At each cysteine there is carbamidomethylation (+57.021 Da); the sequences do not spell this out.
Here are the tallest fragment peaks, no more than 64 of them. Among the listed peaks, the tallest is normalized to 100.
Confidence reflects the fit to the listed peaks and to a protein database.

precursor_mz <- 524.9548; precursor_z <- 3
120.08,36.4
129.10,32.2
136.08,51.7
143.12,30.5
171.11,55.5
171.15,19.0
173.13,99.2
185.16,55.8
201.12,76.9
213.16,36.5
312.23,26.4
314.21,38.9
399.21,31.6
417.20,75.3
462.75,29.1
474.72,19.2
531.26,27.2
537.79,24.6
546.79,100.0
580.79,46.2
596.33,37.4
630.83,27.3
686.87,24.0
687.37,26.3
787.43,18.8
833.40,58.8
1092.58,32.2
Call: SILVVLDPEHAHSR (near certain)
Mods: none | Molecular formula: C69H113N21O21 | Precursor error: +0.4 ppm | Matched intensity: 56%
Peak identities: 173.13 = a2, 185.16 = internal LV-CO, 201.12 = b2, 213.16 = internal LV, 312.23 = internal LVV, 314.21 = b3, 399.21 = y3, 417.20 = y7 2+, 474.72 = y8 2+, 531.26 = y9 2+, 580.79 = y10 2+, 686.87 = y12 2+, 687.37 = y12 2+ 13C, 833.40 = y7

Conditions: Metaproteomic analysis of biological traces recovered from historical garments to identify proteins from humans, microbes and other organisms. Thirteen textile samples were analysed. Experimental condition: material: biological traces on historical clothing; extract: SDS-PAGE single band, trypsin digest. Proteins were subjected to digestion with trypsin. The instrument used was Orbitrap Astral.